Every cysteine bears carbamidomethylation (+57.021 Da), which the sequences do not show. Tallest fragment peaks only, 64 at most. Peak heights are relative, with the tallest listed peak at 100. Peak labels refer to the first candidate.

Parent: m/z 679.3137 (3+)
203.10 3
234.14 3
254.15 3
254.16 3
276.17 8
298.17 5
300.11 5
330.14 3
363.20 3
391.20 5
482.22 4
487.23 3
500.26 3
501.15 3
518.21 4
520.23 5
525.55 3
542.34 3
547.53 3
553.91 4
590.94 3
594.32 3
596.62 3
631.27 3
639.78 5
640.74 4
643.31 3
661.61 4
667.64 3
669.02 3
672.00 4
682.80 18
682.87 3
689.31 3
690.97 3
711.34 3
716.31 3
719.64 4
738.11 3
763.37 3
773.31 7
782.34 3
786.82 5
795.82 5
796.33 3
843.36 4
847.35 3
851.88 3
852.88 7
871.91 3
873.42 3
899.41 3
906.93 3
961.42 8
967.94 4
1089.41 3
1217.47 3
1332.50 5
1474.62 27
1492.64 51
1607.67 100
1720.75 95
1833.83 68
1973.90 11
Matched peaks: 203.10 is b2, 254.16 is int RP, 276.17 is y2, 298.17 is b3-H2O, 682.80 is y11++, 795.82 is y13-NH3++, 847.35 is y7-NH3, 851.88 is y14-H2O++, 961.42 is y8, 967.94 is y16++, 1474.62 is y12-H2O, 1492.64 is y12, 1607.67 is y13, 1720.75 is y14, 1833.83 is y15
Top hit: TTLLDQSCRPQETDDTR
Certainty: 0.99
Also possible: none in contention
Theoretical neutral mass: 2034.9276 Da
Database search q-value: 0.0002
Protein match: Zona pellucida protein AX 4 isoform X1 (zpax4, A0A6P6PNG0)
Measured neutral mass: 2034.919 Da
Order taken from the database: S7-R9, P10-D15, T16-R17

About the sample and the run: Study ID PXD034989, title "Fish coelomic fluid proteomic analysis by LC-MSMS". The peptides result from digestion with trypsin. Source instrument: timsTOF Pro.